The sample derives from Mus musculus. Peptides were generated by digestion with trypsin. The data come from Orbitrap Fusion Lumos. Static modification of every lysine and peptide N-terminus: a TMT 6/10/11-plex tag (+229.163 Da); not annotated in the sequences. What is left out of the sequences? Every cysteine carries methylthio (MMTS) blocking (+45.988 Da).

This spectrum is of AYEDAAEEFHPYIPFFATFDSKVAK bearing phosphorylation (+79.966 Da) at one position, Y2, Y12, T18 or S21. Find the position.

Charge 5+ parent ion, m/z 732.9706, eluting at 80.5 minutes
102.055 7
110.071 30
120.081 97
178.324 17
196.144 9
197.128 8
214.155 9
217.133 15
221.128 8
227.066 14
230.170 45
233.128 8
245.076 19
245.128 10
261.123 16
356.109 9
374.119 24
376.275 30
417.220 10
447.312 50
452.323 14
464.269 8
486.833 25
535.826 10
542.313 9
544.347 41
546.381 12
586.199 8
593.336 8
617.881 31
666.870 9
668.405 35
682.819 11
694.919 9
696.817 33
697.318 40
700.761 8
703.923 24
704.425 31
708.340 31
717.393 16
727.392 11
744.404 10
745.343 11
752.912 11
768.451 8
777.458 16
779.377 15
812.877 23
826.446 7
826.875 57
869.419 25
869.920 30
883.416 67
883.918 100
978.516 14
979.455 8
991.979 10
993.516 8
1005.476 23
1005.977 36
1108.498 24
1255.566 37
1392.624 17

The modification lies on S21, hence AYEDAAEEFHPYIPFFATFDS(ph)KVAK. Localization to S21 is in line with y5++ at 535.826, y6++ at 593.336 and y7++ at 666.870; localization to T18 is not. The observation of b12++ at 826.875, b13++ at 883.416 and b15++ at 1005.476 is consistent with S21 and inconsistent with Y12. There is a fit between b12++ at 826.875, b13++ at 883.416 and b9 at 1255.566 and S21, and none between b12++ at 826.875, b13++ at 883.416 and b9 at 1255.566 and Y2.

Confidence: high
Fragment matches: 376.275 [y1] | 447.312 [y2] | 546.381 [y3] | 452.323 [y4++] | 535.826 [y5++] | 593.336 [y6++] | 666.870 [y7++] | 717.393 [y8++] | 752.912 [y9++] | 826.446 [y10++] | 464.269 [b2] | 708.340 [b4] | 779.377 [b5] | 979.455 [b7] | 1108.498 [b8] | 1255.566 [b9] | 1392.624 [b10] | 696.817 [b10++] | 745.343 [b11++] | 826.875 [b12++] | 883.416 [b13++] | 1005.476 [b15++] | 486.833 [y5-H3PO4++] | 544.347 [y6-H3PO4++] | 617.881 [y7-H3PO4++] | 668.405 [y8-H3PO4++] | 703.923 [y9-H3PO4++] | 744.404 [y9-NH3++] | 777.458 [y10-H3PO4++] | 217.133 [PF-CO internal] | 227.066 [ED-H2O internal] | 233.128 [PY-CO internal] | 245.076 [ED internal] | 245.128 [PF internal] | 261.123 [PY internal] | 102.055 [immonium E] | 110.071 [immonium H] | 120.081 [immonium F] | 230.170 [whole tag] | 697.318 [b10++ isotope] | 704.425 [y9-H3PO4++ isotope] | 883.918 [b13++ isotope] | 1005.977 [b15++ isotope]